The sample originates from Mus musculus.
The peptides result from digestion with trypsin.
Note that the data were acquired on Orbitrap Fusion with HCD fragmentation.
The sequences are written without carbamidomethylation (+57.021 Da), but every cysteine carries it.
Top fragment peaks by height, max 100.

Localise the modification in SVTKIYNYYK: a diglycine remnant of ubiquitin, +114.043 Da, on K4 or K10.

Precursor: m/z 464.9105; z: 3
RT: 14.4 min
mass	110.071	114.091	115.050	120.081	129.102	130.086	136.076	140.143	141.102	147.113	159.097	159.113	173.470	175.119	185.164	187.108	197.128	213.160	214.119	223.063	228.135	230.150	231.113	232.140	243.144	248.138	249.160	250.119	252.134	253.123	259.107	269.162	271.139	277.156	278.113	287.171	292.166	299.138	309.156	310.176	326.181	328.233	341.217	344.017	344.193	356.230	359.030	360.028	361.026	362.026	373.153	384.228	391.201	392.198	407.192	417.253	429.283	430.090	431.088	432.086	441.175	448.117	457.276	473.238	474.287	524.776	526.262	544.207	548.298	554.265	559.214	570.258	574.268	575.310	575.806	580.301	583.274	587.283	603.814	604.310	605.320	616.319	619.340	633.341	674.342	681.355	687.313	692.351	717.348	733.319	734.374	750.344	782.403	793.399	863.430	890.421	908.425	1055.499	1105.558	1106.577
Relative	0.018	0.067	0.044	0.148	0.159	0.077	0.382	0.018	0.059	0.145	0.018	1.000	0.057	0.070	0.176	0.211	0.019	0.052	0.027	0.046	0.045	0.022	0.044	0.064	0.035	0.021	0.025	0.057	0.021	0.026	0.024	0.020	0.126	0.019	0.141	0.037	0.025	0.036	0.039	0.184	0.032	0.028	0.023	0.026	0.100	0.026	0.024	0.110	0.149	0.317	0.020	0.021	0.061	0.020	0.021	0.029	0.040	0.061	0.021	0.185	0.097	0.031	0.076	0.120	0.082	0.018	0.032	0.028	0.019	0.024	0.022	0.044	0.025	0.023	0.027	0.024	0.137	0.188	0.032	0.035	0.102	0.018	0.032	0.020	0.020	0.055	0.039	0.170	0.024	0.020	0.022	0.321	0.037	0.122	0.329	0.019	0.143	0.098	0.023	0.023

SVTK[+114.0429]IYNYYK, with K4 as the site. The observation of y2 at 310.176, y5 at 750.344 and y6 at 863.430 is consistent with K4 and inconsistent with K10.

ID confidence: 99%
Peak assignments: 129.102 (y1-18); 130.086 (y1-17); 136.076 (Imm-Y); 147.113 (y1); 159.113 (a2); 187.108 (b2); 292.166 (y2-18); 310.176 (y2); 441.175 (YNY internal); 457.276 (TK[+114.0429]I internal); 473.238 (y3); 570.258 (y4-17); 587.283 (y4); 603.814 (y8^2+); 604.310 (y8^2+ isotope); 733.319 (y5-17); 750.344 (y5); 863.430 (y6); 1105.558 (y7)